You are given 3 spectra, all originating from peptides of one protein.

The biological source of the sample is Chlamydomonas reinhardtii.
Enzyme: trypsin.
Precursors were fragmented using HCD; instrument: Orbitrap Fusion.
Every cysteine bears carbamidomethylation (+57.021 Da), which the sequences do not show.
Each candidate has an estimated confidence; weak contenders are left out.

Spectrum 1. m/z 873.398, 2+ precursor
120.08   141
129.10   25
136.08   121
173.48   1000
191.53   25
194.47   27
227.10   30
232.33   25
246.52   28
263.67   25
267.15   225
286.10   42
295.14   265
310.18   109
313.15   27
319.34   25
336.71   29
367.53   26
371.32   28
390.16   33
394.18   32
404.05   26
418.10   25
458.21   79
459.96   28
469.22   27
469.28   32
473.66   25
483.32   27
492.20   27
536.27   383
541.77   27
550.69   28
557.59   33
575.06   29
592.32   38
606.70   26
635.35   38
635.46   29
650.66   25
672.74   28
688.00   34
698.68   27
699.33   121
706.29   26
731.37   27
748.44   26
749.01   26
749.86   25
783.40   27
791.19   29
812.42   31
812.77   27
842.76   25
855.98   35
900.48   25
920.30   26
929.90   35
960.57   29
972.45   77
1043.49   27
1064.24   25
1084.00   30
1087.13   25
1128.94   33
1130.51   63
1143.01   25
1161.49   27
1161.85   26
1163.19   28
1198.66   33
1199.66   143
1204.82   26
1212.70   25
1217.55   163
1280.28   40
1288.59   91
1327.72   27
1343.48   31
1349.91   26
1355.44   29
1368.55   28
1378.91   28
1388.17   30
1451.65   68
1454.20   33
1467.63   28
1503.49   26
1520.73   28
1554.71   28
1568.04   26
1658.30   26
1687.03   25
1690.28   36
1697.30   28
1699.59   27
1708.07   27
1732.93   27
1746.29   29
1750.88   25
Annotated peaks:
y2 +YK 310.18
y4 +PE 536.27
y5 +Y 699.33
y6 +I 812.42
y7 +C 972.45
y8 +A 1043.49
y9 +S 1130.51
y10 +S 1217.55
y11 +A 1288.59
y12 +Y 1451.65
b2 +FF 295.14
b3 +Y 458.21
y1-H2O 129.10
a2 267.15
int. YPE 390.16
immonium F 120.08
immonium Y 136.08
Best candidate: FFYASSACIYPEYK
Certainty: 0.99
Alternative assignments: n/a

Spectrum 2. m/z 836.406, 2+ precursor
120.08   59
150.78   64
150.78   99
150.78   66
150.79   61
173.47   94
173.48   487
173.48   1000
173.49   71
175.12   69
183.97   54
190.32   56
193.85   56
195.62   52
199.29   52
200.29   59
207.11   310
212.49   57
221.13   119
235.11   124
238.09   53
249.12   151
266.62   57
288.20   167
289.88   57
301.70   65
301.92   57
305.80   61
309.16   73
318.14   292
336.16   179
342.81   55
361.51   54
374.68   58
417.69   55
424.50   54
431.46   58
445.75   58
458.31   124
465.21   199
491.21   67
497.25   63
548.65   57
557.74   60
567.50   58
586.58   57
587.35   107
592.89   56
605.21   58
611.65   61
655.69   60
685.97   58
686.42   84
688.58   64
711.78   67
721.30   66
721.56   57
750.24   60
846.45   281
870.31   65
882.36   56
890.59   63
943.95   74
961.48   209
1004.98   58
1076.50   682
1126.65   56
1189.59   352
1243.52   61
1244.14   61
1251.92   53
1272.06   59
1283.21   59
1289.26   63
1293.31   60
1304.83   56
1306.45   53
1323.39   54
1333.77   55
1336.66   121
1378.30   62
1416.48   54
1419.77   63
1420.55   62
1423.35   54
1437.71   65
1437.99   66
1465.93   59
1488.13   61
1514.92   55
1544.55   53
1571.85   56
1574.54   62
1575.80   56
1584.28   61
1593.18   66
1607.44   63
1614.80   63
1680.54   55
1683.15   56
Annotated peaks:
y1 +R 175.12
y2 +L 288.20
y4 +GI 458.31
y5 +E 587.35
y6 +V 686.42
y7 +C 846.45
y8 +D 961.48
y9 +D 1076.50
y10 +I 1189.59
y11 +F 1336.66
y12 +T 1437.71
b2 +SF 235.11
b3 +T 336.16
b3-H2O 318.14
b4-H2O 465.21
a2 207.11
int. FIDD 491.21
immonium F 120.08
Best candidate: SFTFIDDCVEGILR
Certainty: 0.99
Alternative assignments: n/a

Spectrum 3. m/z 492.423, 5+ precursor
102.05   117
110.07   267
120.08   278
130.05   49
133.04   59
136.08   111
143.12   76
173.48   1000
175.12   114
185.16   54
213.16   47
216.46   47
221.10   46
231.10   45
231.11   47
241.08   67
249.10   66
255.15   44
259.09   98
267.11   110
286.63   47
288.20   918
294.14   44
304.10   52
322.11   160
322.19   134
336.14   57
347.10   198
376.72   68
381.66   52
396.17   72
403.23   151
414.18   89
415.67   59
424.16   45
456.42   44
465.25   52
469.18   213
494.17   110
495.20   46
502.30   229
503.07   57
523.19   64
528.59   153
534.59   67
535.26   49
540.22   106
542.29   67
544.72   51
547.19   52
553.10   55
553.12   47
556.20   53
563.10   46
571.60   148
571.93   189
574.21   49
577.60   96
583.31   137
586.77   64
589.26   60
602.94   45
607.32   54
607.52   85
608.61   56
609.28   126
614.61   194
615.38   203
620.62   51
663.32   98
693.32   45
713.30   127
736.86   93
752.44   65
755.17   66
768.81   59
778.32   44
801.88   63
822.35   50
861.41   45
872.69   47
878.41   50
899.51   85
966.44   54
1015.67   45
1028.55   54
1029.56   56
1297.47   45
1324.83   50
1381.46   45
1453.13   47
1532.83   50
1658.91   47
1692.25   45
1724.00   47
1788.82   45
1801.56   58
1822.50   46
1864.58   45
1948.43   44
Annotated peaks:
y1 +R 175.12
y2 +L 288.20
y3 +D 403.23
y4 +V 502.30
y5 +L 615.38
y6 +H 752.44
y6++ 376.72
y7 +F 899.51
y8 +E 1028.55
y9++ +H 583.31
y10++ +C 663.32
y11++ +F 736.86
y12+++ +E 534.59
y13+++ +E 577.60
y14+++ +E 620.62
y16+++ +FA 693.32
int. EHF-H2O 396.17
int. EHF 414.18
int. HLVD 465.25
int. EFCH 574.21
immonium E 102.05
immonium H 110.07
immonium F 120.08
immonium C(cam) 133.04
y8 isotope 1029.56
Best candidate: NEHFAEEEFCHEFHLVDLR
Certainty: 0.99
Alternative assignments: n/a

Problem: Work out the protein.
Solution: NAD-dependent epimerase/dehydratase domain-containing protein (CHLRE_01g019250v5, A8HPS2).

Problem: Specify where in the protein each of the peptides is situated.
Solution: NEHFAEEEFCHEFHLVDLR (64-82), FFYASSACIYPEYK (140-153), SFTFIDDCVEGILR (248-261).

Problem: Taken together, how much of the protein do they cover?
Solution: 12% coverage, from 47 of 384 residues.